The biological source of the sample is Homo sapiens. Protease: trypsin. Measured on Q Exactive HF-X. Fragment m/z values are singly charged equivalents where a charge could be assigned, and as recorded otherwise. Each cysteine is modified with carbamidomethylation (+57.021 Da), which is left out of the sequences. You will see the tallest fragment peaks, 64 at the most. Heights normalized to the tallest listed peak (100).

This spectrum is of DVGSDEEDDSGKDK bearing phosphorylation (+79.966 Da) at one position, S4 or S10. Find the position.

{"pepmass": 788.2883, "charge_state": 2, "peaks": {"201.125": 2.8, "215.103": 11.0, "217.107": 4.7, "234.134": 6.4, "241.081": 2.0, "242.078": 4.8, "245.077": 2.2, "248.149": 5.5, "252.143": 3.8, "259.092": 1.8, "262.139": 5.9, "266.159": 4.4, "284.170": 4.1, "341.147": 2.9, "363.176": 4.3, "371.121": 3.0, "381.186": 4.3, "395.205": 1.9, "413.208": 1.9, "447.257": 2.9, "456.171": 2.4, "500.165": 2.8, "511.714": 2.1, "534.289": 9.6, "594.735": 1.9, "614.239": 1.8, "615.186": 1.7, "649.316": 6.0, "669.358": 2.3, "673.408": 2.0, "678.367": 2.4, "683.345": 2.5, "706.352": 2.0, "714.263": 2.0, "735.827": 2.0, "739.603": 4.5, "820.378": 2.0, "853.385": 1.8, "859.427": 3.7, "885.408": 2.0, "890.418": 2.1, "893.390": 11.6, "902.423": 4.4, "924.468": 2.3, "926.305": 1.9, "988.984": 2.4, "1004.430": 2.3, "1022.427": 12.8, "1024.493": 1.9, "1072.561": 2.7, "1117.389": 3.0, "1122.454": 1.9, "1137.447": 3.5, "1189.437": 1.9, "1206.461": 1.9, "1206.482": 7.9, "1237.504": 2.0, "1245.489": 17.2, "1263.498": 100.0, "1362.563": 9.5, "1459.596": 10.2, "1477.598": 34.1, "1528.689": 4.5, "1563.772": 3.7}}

Assigned site S4: DVGS(+79.97)DEEDDSGKDK. Supporting ion data: y5 at 534.289, y8 at 893.390 and y9 at 1022.427. Fit: S4, not S10.

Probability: 0.99
Fragment matches: 262.139 = y2, 447.257 = y4, 534.289 = y5, 649.316 = y6, 893.390 = y8, 1022.427 = y9, 511.714 = y9++, 1137.447 = y10, 215.103 = b2, 1206.482 = y11-H3PO4, 1263.498 = y12-H3PO4, 1362.563 = y13-H3PO4, 341.147 = b4-H3PO4, 456.171 = b5-H3PO4, 714.263 = b7-H3PO4, 241.081 = int. EE-H2O, 245.077 = int. DE, 259.092 = int. EE